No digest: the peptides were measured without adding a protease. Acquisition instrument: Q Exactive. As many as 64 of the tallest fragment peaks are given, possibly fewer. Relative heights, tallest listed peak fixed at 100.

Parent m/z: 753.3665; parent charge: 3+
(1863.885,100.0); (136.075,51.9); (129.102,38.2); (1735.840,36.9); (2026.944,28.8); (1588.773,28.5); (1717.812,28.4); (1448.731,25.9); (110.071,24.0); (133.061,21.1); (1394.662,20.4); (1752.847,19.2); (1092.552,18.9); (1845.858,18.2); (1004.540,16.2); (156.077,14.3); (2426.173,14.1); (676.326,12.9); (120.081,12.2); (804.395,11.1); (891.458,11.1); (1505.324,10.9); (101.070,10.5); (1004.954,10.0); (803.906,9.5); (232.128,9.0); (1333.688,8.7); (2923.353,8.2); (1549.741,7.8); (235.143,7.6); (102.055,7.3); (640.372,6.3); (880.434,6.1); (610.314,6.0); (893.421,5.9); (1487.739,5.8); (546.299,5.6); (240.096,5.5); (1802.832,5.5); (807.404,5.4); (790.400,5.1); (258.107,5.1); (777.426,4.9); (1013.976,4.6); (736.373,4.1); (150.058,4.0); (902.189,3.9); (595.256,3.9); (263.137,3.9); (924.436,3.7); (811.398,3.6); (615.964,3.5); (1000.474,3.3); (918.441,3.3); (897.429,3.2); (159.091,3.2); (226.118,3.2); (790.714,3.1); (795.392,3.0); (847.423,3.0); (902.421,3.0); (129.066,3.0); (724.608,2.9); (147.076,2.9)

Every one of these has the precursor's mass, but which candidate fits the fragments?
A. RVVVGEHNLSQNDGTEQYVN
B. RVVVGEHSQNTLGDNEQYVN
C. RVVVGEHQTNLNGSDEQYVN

Best fit: A
Totals of matched b and y ions: 12 for A, 9 for B and 9 for C.

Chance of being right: 99%
Peaks accounted for: 133.061 [y1]; 232.128 [y2]; 640.372 [b6]; 777.426 [b7]; 546.299 [b10^2]; 1333.688 [b12]; 1448.731 [b13]; 803.906 [b15^2]; 1735.840 [b16]; 1863.885 [b17]; 2026.944 [b18]; 1013.976 [b18^2]; 120.081 [b2-NH3^2]; 1487.739 [b14-H2O]; 1588.773 [b15-H2O]; 795.392 [b15-NH3^2]; 1717.812 [b16-H2O]; 1845.858 [b17-H2O]; 235.143 [int YV-CO]; 240.096 [int EQ-H2O]; 258.107 [int EQ]; 263.137 [int YV]; 101.070 [imm. Q]; 102.055 [imm. E]; 110.071 [imm. H]; 136.075 [imm. Y]